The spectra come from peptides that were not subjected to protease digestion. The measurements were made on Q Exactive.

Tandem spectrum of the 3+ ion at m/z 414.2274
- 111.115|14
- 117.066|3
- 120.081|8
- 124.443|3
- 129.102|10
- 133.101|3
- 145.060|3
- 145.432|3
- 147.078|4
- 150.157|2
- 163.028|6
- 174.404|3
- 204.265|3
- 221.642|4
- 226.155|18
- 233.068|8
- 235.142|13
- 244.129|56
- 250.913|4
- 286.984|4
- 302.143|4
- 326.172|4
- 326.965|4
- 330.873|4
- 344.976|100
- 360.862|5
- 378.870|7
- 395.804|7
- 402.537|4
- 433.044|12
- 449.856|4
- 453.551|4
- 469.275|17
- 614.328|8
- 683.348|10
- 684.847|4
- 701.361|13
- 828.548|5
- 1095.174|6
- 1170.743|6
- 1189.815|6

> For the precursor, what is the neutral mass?
The value is 1239.660 Da, the product of (m/z − 1.00728) and 3.

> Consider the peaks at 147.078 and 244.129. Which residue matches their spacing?
Measured gap 97.051 versus residue mass 97.053: a match to proline (P).

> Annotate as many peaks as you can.
147.078 y_1 +Q; 244.129 y_2 +P; 469.275 y_4 +PK; 235.142 y_4^2; 145.060 b_2 +SG; 614.328 b_6; 701.361 b_7 +S; 683.348 b_7-H2O; 117.066 a_2; 120.081 F immonium

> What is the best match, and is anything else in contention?
SGPKPFSAPKPQ
Confidence: 99%